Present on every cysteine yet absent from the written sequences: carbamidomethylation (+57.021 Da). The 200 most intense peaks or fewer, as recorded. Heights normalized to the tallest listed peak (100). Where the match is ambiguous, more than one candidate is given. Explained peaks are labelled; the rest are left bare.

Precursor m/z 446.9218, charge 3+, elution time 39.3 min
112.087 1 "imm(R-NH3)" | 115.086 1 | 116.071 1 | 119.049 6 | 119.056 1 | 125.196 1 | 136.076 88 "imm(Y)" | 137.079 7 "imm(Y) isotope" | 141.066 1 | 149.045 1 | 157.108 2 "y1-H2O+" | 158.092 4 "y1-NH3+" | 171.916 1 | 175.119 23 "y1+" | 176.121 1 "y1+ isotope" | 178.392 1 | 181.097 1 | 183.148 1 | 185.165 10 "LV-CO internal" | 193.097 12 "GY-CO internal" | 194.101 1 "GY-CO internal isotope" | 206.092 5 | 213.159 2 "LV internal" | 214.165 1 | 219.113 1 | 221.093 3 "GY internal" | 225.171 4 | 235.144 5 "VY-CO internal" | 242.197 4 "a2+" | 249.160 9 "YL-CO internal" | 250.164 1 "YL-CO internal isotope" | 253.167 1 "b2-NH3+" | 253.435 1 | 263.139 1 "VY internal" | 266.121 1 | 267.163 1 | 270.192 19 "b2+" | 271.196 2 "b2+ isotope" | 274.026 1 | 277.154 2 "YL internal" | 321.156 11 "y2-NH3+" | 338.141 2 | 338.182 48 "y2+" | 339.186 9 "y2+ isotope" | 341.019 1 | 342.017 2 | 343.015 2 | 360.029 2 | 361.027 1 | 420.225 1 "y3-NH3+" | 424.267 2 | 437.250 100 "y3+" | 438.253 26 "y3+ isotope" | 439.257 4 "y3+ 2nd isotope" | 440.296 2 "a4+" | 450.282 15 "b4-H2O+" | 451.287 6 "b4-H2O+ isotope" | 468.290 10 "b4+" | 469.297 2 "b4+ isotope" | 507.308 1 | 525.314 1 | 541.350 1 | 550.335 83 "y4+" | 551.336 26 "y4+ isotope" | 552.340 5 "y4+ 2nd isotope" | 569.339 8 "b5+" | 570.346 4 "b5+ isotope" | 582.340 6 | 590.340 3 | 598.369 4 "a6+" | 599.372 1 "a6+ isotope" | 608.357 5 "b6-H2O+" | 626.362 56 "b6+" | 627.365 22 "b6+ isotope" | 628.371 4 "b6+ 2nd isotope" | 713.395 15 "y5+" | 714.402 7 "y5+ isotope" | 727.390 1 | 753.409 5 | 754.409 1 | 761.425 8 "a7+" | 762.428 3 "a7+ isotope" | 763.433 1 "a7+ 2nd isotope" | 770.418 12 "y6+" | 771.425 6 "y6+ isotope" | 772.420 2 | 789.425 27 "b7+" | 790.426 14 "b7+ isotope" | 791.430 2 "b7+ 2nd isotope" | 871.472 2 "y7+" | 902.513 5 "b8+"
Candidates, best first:
1. RLPTTGYLVYR (prob. 99%)
Mods: none | Formula: C62H99N17O16 | Matched intensity: 93% | Protein match: Ras and Rab interactor 1 (RIN1, Q13671) | Location: 692-702 | Species: Homo sapiens | Observed mass: 1337.744 Da | Stretches of unproven order: R1-L2, P3-T4

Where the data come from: The sample derives from Homo sapiens. The method of fragmentation was HCD.